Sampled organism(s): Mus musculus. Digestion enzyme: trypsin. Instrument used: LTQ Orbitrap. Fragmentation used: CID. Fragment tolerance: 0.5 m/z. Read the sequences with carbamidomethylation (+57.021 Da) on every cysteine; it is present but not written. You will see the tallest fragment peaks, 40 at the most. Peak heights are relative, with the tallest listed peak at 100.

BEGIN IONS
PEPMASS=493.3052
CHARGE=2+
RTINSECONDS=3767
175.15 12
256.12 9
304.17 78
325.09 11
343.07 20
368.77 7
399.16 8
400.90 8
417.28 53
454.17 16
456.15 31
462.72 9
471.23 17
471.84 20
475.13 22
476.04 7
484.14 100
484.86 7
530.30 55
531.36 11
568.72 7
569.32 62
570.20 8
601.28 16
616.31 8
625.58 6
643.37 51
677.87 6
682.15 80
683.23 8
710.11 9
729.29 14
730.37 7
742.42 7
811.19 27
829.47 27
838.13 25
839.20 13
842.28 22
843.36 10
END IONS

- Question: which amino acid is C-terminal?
  Arginine [R].

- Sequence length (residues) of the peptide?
  Residues: 8.

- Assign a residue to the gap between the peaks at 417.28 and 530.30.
  Delta = 113.02; match: leucine or isoleucine (L/I) (residue mass 113.08).

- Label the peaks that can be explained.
  175.15: y1 | 304.17: y2 | 325.09: b3-H2O | 343.07: b3 | 399.16: y3-H2O | 417.28: y3 | 456.15: b4 | 484.14: precursor-H2O++ | 530.30: y4 | 531.36: y4 M+1 | 569.32: b5 | 570.20: b5 M+1 | 643.37: y5 | 742.42: y6 | 829.47: y7

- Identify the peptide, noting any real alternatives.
  [+43.0058]-LSVLLLER (confidence 0.90)

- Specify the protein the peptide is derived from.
  Triokinase/FMN cyclase (Tkfc, Q8VC30), residues 435 to 442; the same sequence is also encoded elsewhere (other genes: 1).

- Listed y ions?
  y1, y2, y3, y4, y5, y6 and y7.